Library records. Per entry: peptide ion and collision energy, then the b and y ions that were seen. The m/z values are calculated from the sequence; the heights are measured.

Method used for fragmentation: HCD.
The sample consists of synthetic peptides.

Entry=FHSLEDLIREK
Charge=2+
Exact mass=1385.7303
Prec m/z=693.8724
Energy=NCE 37
               m/e Relative intensity         Annotation
           147.113                  3                 y1
           285.135                100                 b2
           372.167                 14                 b3
           432.257                  6                 y3
           545.341                  4                 y4
           556.298                  2             b9(2+)
           620.338                 10            y10(2+)
           658.425                 26                 y5
           729.320                  2                 b6
           773.452                 12                 y6
           902.494                 15                 y7
          1015.578                 21                 y8
          1102.610                 73                 y9
          1239.669                  1                y10

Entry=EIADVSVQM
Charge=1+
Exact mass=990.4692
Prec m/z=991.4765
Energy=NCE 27
               m/e Relative intensity         Annotation
           243.134                 27                 b2
           278.117                 77                 y2
           429.198                100                 b4
           464.217                 21                 y4
           528.266                 88                 b5
           615.298                 59                 b6
           714.367                 21                 b7

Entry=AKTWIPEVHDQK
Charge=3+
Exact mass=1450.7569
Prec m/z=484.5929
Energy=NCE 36
               m/e Relative intensity         Annotation
           147.113                 13                 y1
           200.139                 37                 b2
           244.137                  1             b4(2+)
           264.132                  7             y4(2+)
           275.171                 17                 y2
           301.187                  9                 b3
           390.198                 20                 y3
           426.714                 23             y7(2+)
           487.266                 10                 b4
           527.257                 41                 y4
           600.350                  5                 b5
           626.326                 34                 y5
           755.368                 11                 y6
           826.446                  1                 b7
           852.421                100                 y7
           965.505                 13                 y8

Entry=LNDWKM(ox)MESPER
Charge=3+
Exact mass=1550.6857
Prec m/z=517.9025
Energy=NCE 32
               m/e Relative intensity         Annotation
           175.119                 31                 y1
           201.111                 11             y3(2+)
           228.134                 25                 b2
           244.627                  5             y4(2+)
           304.162                  6                 y2
           343.161                 16                 b3
           401.214                 54                 y3
           402.689                  1             b6(2+)
           448.186                  2             y7(2+)
           488.246                100                 y4
           512.234                 39             y8(2+)
           529.241                  3                 b4
           605.273                 37             y9(2+)
           617.289                 42                 y5
           657.336                  3                 b5
           662.787                 27            y10(2+)
           719.808                 44            y11(2+)
           748.329                 41                 y6
           804.371                  5                 b6
           895.365                 35                 y7
           935.411                  1                 b7
          1023.460                  9                 y8

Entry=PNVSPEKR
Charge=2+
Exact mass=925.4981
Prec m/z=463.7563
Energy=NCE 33
               m/e Relative intensity         Annotation
           175.119                 41                 y1
           212.103                100                 b2
           303.214                 42                 y2
           308.674                 11             y5(2+)
           311.171                 25                 b3
           398.203                  8                 b4
           415.230                 15             y7(2+)
           529.309                 55                 y4
           616.341                 95                 y5
           715.410                 66                 y6
           829.453                 67                 y7

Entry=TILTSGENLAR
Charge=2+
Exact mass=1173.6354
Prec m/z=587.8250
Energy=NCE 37
               m/e Relative intensity         Annotation
           175.119                 46                 y1
           215.139                 53                 b2
           246.156                  5                 y2
           328.223                  2                 b3
           359.240                  4                 y3
           473.283                 15                 y4
           659.347                 21                 y6
           746.379                 58                 y7
           847.427                 81                 y8
           960.511                100                 y9

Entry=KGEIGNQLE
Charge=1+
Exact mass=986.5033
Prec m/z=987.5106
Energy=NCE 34
               m/e Relative intensity         Annotation
           148.060                  7                 y1
           186.124                 12                 b2
           261.145                  4                 y2
           315.166                 47                 b3
           389.203                  8                 y3
           428.250                100                 b4
           485.272                 52                 b5
           503.246                  4                 y4
           560.267                  5                 y5
           599.315                 65                 b6
           673.352                 15                 y6
           727.373                 75                 b7
           840.457                 71                 b8
           859.416                  7                 y8

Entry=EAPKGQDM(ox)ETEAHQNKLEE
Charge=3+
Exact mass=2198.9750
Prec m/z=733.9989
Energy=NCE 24
               m/e Relative intensity         Annotation
           148.060                 29                 y1
           201.087                 29                 b2
           277.103                 43                 y2
           390.187                 29                 y3
           449.225                 29             y7(2+)
           484.743                 43             y8(2+)
           599.789                 29            y10(2+)
           632.325                 14                 y5
           664.310                 14            y11(2+)
           720.807                 43            b13(2+)
           726.342                 29                 b7
           737.828                 71            y12(2+)
           760.384                 29                 y6
           784.836                 43            b14(2+)
           795.341                 29            y13(2+)
           841.857                 29            b15(2+)
           887.881                100            y15(2+)
           905.905                 57            b16(2+)
           951.929                 14            y16(2+)
           962.447                 71            b17(2+)
           968.480                 29                 y8
          1000.455                 57            y17(2+)
          1026.968                 14            b18(2+)

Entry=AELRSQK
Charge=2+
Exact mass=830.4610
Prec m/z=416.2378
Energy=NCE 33
               m/e Relative intensity         Annotation
           147.113                 63                 y1
           201.087                 40                 b2
           275.171                  3                 y2
           316.198                 31             y5(2+)
           362.203                 10                 y3
           380.719                 20             y6(2+)
           470.272                 18                 b4
           518.305                 22                 y4
           557.304                 16                 b5
           631.389                100                 y5
           685.363                 29                 b6
           760.431                 41                 y6

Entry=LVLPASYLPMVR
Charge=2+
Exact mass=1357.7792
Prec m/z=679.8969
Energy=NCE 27
               m/e Relative intensity         Annotation
           213.160                 50                 b2
           326.244                 12                 b3
           502.281                 16                 y4
           517.279                100             y9(2+)
           573.821                 47            y10(2+)
           615.365                  7                 y5
           744.429                  2                 b7
           778.428                  8                 y6
           857.513                  1                 b8
           865.460                 18                 y7
           936.497                 12                 y8
          1033.550                 79                 y9
          1146.634                  8                y10

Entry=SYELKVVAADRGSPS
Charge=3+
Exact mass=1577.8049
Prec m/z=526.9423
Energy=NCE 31
               m/e Relative intensity         Annotation
           106.050                 14                 y1
           203.103                100                 y2
           251.103                 46                 b2
           290.135                  2                 y3
           311.166                  2             b5(2+)
           360.700                  2             b6(2+)
           380.145                 33                 b3
           380.683                  1             y8(2+)
           410.234                  3             b7(2+)
           493.229                 15                 b4
           503.257                  8                 y5
           543.799                 20            y11(2+)
           600.341                 10            y12(2+)
           616.835                  4            b11(2+)
           618.284                 24                 y6
           621.324                  9                 b5
           645.346                 10            b12(2+)
           664.862                 31            y13(2+)
           688.862                 47            b13(2+)
           689.321                 63                 y7
           720.393                 34                 b6
           737.388                  3            b14(2+)
           746.394                  5            y14(2+)
           760.358                 73                 y8
           819.461                  9                 b7
           859.427                 35                 y9
           890.498                  4                 b8
           958.495                 21                y10

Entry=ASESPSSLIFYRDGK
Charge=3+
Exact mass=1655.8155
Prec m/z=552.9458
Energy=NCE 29
               m/e Relative intensity         Annotation
           147.113                  3                 y1
           159.076                 23                 b2
           204.134                 17                 y2
           288.119                  4                 b3
           319.161                  1                 y3
           375.151                  4                 b4
           393.201                  3             y6(2+)
           449.743                  4             y7(2+)
           475.262                  5                 y4
           549.801                  6             y9(2+)
           593.317                 11            y10(2+)
           638.326                 11                 y5
           641.843                100            y11(2+)
           685.359                 84            y12(2+)
           749.880                 37            y13(2+)
           785.394                 38                 y6
           793.396                 26            y14(2+)
           898.478                 26                 y7
          1011.562                  7                 y8
          1098.594                  6                 y9
          1185.626                  6                y10
          1282.679                  3                y11